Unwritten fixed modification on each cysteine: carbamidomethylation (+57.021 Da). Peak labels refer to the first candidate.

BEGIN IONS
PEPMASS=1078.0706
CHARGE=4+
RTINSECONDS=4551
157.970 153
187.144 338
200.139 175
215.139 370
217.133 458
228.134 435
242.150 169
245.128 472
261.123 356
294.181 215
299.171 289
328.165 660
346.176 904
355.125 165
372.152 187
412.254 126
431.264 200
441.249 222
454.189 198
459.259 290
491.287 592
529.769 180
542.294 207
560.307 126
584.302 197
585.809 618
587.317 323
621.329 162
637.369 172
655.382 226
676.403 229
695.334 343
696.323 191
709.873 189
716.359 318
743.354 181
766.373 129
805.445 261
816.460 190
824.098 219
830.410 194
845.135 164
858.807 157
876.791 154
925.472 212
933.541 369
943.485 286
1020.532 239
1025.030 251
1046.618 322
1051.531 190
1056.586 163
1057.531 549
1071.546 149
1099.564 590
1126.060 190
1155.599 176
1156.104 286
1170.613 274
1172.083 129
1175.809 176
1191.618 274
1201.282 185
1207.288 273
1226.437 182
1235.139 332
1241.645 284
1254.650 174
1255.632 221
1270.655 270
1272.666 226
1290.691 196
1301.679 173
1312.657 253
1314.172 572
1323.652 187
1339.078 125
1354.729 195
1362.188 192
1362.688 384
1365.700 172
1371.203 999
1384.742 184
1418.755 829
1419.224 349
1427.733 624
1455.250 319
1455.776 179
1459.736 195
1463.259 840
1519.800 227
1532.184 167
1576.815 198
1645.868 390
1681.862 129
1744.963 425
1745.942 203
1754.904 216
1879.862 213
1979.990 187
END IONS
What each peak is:
ion	m/z
y4+	491.287
y6+ +GK	676.403
y7+ +E	805.445
y8+ +K	933.541
y9+ +L	1046.618
y11+ +ED	1290.691
y13+ +GA	1418.755
y13++	709.873
y15+ +NI	1645.868
y16+ +V	1744.963
y20++	1099.564
y21++ +I	1156.104
y22++ +A	1191.618
y23++ +S	1235.139
y24++ +A	1270.655
y25++ +S	1314.172
y26++ +N	1371.203
y27++ +L	1427.733
y28++ +A	1463.259
y29++ +L	1519.800
y30++ +N	1576.815
y30+++	1051.531
y33++ +ENL	1754.904
y38+++	1365.700
b2+ +LT	215.139
b4+ +PF	459.259
b5+ +T	560.307
b12+	1384.742
b13+ +A	1455.776
y11-H2O+	1272.666
y26-H2O++	1362.188
y26-NH3++	1362.688
y27-NH3++	1419.224
y32-NH3++	1681.862
b3-H2O+	294.181
b4-H2O+	441.249
b5-H2O+	542.294
b6-H2O+	655.382
b11-NH3+	1254.650
a2+	187.144
a4+	431.264
NL-CO internal	200.139
PF-CO internal	217.133
NL internal	228.134
IQ internal	242.150
PF internal	245.128
PY internal	261.123
NLA internal	299.171
TPF-H2O internal	328.165
TPF internal	346.176
QEN internal	372.152
LNLA internal	412.254
PFTIQ internal	587.317
PFTIQE internal	716.359
Suggested sequence: LTPFTIQENLNLALNSASAIGCHVVNIGAEDLKEGKPYLV
Est. probability: 0.99
Not ruled out: -
Formula: C192H310N50O60S; Mass error: +1.6 ppm; Intensity explained: 65%; Organism: Homo sapiens; Stretches of unproven order: L1-T2, P3-F4, I6-Q7, E8-L10, G21-V24, N26-I27, G28-A29, E30-D31, G35-K36, P37-V40

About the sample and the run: This sample is of Homo sapiens origin. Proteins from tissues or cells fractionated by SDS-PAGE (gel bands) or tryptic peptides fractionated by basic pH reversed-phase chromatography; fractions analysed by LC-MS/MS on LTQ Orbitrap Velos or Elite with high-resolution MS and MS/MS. The sample: clinical group: histologically normal; time: adult; material: natural killer cells; extract: basic reversed-phase peptide fractionation; method: basic reversed-phase fractionation, LTQ Orbitrap Elite; fraction: 01. The spectra were recorded with HCD fragmentation.